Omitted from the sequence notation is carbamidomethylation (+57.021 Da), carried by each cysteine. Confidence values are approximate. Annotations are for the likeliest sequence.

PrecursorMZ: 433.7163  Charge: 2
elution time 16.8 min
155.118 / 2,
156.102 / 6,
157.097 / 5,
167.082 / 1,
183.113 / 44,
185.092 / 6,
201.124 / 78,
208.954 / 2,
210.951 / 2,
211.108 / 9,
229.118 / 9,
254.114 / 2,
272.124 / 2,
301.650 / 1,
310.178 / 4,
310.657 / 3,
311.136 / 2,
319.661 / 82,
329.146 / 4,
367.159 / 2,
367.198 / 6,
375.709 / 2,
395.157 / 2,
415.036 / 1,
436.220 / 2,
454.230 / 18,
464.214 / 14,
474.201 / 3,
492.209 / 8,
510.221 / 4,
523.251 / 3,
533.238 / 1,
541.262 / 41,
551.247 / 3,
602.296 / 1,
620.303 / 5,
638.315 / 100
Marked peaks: y2 310.178; y3 367.198; y4 454.230; y5 541.262; y6 638.315; y6^2 319.661; b2 229.118; y4-H2O 436.220; y5-H2O 523.251; y6-H2O 620.303; y6-H2O^2 310.657; b2-H2O 211.108; a2 201.124; int(PS-CO) 157.097; int(PS-H2O) 167.082; int(PS) 185.092; int(PSS-H2O) 254.114; int(PSS) 272.124; int(PSSG) 329.146; int(SSGY) 395.157; int(PSSGY) 492.209
Ranking:
1) EVPSSGYK	0.99
Monoisotopic mass: 865.4181 Da; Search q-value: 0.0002; Measured neutral mass: 865.418 Da

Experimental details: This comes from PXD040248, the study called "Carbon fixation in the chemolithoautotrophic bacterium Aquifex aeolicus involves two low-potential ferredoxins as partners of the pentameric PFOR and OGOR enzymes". The material is from Aquifex aeolicus. Sample details: strain: VF5; material: cells; medium: SME mineral medium with H2/CO2 and thiosulfate; time: late exponential phase; extract: soluble fraction. Protease: trypsin. The instrument in this experiment was Q Exactive; ions were fragmented by HCD.